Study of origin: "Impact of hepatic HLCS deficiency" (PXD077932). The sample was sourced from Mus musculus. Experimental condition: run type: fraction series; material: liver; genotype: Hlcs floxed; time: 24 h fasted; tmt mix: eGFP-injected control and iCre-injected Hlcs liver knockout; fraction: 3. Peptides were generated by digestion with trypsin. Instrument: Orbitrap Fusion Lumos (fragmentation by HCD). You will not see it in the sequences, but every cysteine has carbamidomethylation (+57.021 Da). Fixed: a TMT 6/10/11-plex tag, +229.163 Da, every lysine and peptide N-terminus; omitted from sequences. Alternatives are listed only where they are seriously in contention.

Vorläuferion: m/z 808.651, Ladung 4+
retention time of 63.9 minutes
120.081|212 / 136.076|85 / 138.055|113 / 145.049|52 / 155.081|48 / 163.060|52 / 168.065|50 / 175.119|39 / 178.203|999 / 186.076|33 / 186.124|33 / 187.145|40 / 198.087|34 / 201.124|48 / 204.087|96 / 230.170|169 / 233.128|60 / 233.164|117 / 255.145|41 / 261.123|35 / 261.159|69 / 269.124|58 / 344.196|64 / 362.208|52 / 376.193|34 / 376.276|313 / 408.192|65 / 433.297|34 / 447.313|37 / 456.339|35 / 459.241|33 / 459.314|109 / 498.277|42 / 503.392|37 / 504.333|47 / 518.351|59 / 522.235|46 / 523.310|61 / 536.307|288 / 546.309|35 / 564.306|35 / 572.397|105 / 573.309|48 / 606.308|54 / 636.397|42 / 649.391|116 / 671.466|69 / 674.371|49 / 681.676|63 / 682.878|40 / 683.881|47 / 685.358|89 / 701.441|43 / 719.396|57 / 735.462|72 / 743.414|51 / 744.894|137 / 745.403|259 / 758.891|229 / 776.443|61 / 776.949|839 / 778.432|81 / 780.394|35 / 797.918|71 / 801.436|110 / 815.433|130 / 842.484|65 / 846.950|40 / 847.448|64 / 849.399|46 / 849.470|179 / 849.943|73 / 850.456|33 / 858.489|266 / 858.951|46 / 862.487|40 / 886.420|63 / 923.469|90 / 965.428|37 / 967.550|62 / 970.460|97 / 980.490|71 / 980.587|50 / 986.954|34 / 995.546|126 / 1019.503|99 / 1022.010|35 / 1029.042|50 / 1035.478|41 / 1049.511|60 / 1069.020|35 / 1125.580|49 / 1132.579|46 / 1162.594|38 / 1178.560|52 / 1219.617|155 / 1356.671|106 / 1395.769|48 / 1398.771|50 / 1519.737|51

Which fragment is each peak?
y1 376.276, y2 536.307, b7 858.489, b6 745.403, b13 2+ 758.891, F immonium 120.081, y5 849.470, tag ion 230.170, b14 2+ 815.433, b8 995.546, y3 649.391, b16 2+ 923.469, b12 2+ 685.358, Y immonium 136.076, y4 778.432, b15-H2O 2+ 849.943, b17 2+ 980.490, a8 967.550, y18-H2O 2+ 1178.560, b5 674.371, y7 1125.580, b15 2+ 858.951, PGYGF internal 522.235, b8 2+ 498.277, b4 546.309

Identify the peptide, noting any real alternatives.
SSAAQAIHPGYGFLSENM[+15.9949]EFAELCK 99%
Probably co-isolated: GGDFLEGNIITGAQMSQVNSR/3 at m/z 808.41, with y1 175.119, y3 376.193, b3 459.241, b4 606.308, b5 719.396, b8 1019.503, b9 1132.579